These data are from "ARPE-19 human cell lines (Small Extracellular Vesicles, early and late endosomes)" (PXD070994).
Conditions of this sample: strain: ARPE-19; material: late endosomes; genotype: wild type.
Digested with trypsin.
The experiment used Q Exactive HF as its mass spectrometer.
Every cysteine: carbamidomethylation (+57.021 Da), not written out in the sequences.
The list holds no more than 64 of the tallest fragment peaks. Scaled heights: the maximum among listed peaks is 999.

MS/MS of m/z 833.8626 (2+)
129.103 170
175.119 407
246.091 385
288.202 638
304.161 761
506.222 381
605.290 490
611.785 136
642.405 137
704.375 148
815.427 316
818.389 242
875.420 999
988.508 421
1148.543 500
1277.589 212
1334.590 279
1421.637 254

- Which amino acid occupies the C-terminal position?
  That is arginine (R).

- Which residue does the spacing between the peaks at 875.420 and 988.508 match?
  That is a gap of 113.088, so it matches leucine or isoleucine (L/I) (residue mass 113.084).

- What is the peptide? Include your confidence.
  MNSGECLGNVVSDER (firm, 99%)

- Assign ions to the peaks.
  175.119,y1
304.161,y2
506.222,y4
605.290,y5
818.389,y7
875.420,y8
988.508,y9
1148.543,y10
1277.589,y11
1334.590,y12
1421.637,y13
246.091,b2

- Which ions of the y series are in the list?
  y1, y2, y4, y5, y7, y8, y9, y10, y11, y12 and y13.

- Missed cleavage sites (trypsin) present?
  Zero missed sites.

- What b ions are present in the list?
  b2.

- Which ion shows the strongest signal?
  Assignment for m/z 875.420: y8, i.e. the last 8 residues (GNVVSDER), charge 1+.